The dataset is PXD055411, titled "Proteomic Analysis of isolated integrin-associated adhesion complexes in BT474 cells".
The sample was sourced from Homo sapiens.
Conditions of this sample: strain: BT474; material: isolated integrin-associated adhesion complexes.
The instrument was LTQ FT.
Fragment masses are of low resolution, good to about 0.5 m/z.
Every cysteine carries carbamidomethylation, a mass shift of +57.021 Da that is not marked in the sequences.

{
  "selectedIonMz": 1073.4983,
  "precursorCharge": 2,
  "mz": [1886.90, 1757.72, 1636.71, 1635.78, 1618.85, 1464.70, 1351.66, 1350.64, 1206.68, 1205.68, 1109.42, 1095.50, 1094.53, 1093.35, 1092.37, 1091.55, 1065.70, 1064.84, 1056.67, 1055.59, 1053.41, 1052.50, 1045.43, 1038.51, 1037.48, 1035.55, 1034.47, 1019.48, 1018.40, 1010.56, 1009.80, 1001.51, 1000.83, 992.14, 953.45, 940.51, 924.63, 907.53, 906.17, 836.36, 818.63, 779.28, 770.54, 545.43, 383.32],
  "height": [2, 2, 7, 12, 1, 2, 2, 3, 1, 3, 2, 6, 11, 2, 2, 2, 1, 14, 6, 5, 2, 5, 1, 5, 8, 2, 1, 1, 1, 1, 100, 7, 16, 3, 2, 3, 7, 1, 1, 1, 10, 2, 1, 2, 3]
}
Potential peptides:
1. GAP(ox)GPDGNNGAQGPP(ox)GPQGVQGGK | tentative, 45%
2. GAPGP(ox)DGNNGAQGPP(ox)GPQGVQGGK | tentative, 40%
3. GAP(ox)GPDGNNGAQGPPGP(ox)QGVQGGK | speculative, 5%
4. GAPGP(ox)DGNNGAQGPPGP(ox)QGVQGGK | speculative, 5%
The site of the modification is ambiguous.
From protein: Collagen alpha-2(I) chain (COL1A2, P08123)
Organism: Homo sapiens
Neutral mass: 2144.982 Da
Assigned peaks, assuming the first: 545.43: y6+, 940.51: y10+, 1037.48: y11+, 1094.53: y12+, 1350.64: y15+, 1635.78: y18+, 818.63: y18++, 924.63: y20++, 1009.80: y22++, 1052.50: b12+, 1109.42: b13+, 1205.68: y13-NH3+, 1886.90: y21-H2O+, 779.28: b9-NH3+, 1034.47: b12-H2O+, 1000.83: y22-H2O++ or y22-NH3++, 1038.51: y11+ isotope, 1053.41: b12+ isotope, 1095.50: y12+ isotope, 1206.68: y13-NH3+ isotope, 1351.66: y15+ isotope, 1636.71: y18+ isotope